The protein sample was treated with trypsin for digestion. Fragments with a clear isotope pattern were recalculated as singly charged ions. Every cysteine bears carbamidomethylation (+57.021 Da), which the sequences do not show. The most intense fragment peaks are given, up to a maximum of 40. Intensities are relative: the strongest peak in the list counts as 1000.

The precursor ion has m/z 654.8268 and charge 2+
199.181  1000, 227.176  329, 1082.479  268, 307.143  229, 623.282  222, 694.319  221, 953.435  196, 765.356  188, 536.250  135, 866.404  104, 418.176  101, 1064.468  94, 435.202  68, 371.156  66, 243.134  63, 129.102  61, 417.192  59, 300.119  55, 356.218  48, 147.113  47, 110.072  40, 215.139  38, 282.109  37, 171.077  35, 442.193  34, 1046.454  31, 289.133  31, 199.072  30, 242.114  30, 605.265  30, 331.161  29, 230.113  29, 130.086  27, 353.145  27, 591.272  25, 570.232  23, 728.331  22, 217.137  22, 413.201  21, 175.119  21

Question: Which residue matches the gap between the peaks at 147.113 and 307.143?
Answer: The gap equals 160.030 and corresponds to cysteine (C) with carbamidomethylation, which has a residue mass of 160.031.

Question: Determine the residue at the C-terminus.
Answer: Lysine, i.e. K.

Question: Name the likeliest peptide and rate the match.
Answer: LIESTAASTQCK, secure

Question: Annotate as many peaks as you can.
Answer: 147.113 y1, 307.143 y2, 435.202 y3, 536.250 y4, 623.282 y5, 694.319 y6, 765.356 y7, 866.404 y8, 953.435 y9, 1082.479 y10, 227.176 b2, 356.218 b3, 129.102 y1-H2O, 130.086 y1-NH3, 289.133 y2-H2O, 417.192 y3-H2O, 418.176 y3-NH3, 605.265 y5-H2O, 1064.468 y10-H2O, 199.181 a2, 215.139 int(IE-CO), 230.113 int(TQ), 243.134 int(IE), 331.161 int(STAA)

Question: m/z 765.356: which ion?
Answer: m/z 765.356, ion y7, the last 7 residues (AASTQCK), charge 1+.

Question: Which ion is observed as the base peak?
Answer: The peak at m/z 199.181 is assigned to a2, which represents the first 2 residues (LI), charge 1+, minus CO.

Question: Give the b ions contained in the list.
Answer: b2 and b3.